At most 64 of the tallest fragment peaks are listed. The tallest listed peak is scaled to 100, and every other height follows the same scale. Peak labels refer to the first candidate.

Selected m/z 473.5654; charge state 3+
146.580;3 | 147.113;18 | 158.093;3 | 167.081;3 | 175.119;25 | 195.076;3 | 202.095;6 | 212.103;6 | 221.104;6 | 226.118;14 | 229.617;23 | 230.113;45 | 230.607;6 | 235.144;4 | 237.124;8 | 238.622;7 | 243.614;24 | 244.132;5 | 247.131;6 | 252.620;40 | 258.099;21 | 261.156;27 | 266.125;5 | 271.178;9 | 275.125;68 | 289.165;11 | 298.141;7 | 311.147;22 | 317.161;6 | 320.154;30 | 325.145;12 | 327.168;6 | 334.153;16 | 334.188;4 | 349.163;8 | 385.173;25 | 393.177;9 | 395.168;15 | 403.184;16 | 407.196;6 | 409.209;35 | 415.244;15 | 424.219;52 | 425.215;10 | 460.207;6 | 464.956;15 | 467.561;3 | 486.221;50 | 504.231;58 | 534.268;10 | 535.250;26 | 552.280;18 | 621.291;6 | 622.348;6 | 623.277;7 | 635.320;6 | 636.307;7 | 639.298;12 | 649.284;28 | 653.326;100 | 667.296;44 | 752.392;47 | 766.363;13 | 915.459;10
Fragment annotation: y1 = 147.113, b3 2+ = 202.095, internal QT-H2O = 212.103, internal QT = 230.113, b4-H2O 2+ = 243.614, y2-NH3 = 244.132, a2 = 247.131, b4 2+ = 252.620, y2 = 261.156, internal HQ = 266.125, b2 = 275.125, b5-H2O 2+ = 325.145, y5 2+ = 327.168, b5 2+ = 334.153, b3-H2O = 385.173, internal QTY = 393.177, b3 = 403.184, y3-NH3 = 407.196, y3 = 424.219, parent-H2O 3+ = 467.561, b4-H2O = 486.221, b4 = 504.231, y4-H2O = 534.268, y4-NH3 = 535.250, y4 = 552.280, y5-H2O = 635.320, a5 = 639.298, b5-H2O = 649.284, y5 = 653.326, b5 = 667.296, y6 = 752.392, b6 = 766.363, y7 = 915.459
Putative IDs: {"HHQTYVTQYNK": "secure"}
Mods: none; Molecular formula: C63H91N19O19; Calculated mass: 1417.6739 Da; Precursor mass error: +0.4 ppm; Explained intensity: 70%; Cleavages seen: 9 of 10; Observed mass: 1417.674 Da; Order not shown by the fragments: none

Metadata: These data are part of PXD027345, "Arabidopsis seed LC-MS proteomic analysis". Species sampled: Arabidopsis thaliana. Conditions of this sample: strain: Columbia-0; material: germinating seeds; genotype: wild type; extract: total protein, chloroform/methanol precipitation, tryptic digest. The digest was prepared with trypsin. MS instrument: Q Exactive HF | fragmentation: HCD.